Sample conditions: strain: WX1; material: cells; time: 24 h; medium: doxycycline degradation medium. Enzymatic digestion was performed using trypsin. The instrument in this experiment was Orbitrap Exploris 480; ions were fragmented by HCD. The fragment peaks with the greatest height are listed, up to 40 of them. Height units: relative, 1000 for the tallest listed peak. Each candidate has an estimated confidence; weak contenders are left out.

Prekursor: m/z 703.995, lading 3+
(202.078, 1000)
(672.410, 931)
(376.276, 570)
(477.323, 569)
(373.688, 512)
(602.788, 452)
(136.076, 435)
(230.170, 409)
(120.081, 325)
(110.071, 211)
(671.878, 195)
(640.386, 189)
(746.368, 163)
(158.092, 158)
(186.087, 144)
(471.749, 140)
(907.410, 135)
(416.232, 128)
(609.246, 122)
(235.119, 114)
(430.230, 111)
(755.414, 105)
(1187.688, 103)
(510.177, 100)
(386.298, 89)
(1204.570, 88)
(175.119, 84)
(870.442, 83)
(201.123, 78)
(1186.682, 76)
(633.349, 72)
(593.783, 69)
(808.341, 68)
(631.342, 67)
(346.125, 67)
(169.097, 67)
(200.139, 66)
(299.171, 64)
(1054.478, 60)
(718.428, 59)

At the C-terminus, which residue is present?
Lysine [K].

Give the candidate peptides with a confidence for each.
{"NALPHC(+57.02)DVFADDDYTK(+229.16)": "very high, 99%"}

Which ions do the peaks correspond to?
H immonium (110.071), F immonium (120.081), Y immonium (136.076), a2 (158.092), b2 (186.087), cleaved tag (230.170), b3 (299.171), y1 (376.276), y2 (477.323), internal-PHC(+57.02)D (510.177), y8-17(2+) (593.783), internal-PHC(+57.02)DV (609.246), y3 (640.386), y4 (755.414), b7 (808.341), y5 (870.442), b8 (907.410), b9 (1054.478)

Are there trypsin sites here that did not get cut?
No missed cleavages.

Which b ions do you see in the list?
b2, b3, b7, b8 and b9.

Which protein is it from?
Aspartate-semialdehyde dehydrogenase (asd, A0AAD0YXN7, Chryseobacterium indologenes), residues 187 to 202 (other genes whose proteins hold it: 1).